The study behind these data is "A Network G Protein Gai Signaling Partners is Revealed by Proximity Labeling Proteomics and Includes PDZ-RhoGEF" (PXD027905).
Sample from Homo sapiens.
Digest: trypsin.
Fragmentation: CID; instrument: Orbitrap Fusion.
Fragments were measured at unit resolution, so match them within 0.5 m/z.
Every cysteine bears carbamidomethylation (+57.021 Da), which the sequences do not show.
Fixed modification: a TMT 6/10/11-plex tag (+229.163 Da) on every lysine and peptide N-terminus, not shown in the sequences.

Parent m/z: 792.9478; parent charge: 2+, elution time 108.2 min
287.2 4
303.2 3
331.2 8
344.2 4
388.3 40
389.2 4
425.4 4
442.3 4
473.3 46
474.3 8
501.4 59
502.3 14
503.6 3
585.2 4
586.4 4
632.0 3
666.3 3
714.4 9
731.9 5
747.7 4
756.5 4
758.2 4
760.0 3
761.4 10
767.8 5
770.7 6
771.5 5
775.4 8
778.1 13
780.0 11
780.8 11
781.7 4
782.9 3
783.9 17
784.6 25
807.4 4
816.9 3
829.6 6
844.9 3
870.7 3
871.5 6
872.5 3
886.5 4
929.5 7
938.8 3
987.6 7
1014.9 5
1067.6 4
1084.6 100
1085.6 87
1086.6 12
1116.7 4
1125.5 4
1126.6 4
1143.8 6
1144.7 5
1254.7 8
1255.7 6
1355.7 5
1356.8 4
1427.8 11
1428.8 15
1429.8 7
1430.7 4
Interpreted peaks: 442.3 [y4]; 586.4 [y6]; 756.5 [y8]; 987.6 [y11]; 1084.6 [y12]; 1254.7 [y14]; 331.2 [b1]; 388.3 [b2]; 501.4 [b3]; 829.6 [b7]; 886.5 [b8]; 1143.8 [b11]; 425.4 [y4-NH3]; 1067.6 [y12-NH3]; 303.2 [a1]; 473.3 [a3]; 714.4 [a6]; 783.9 [precursor-H2O(2+)]; 389.2 [b2 isotope]; 502.3 [b3 isotope]; 1085.6 [y12 isotope]; 1144.7 [b11 isotope]; 1255.7 [y14 isotope]
Top hit: TGIPGSSGLGSPLGR
Conf.: 0.99
Mods: only the fixed ones | Theoretical neutral mass: 1583.8834 Da | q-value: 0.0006 | Organism: Homo sapiens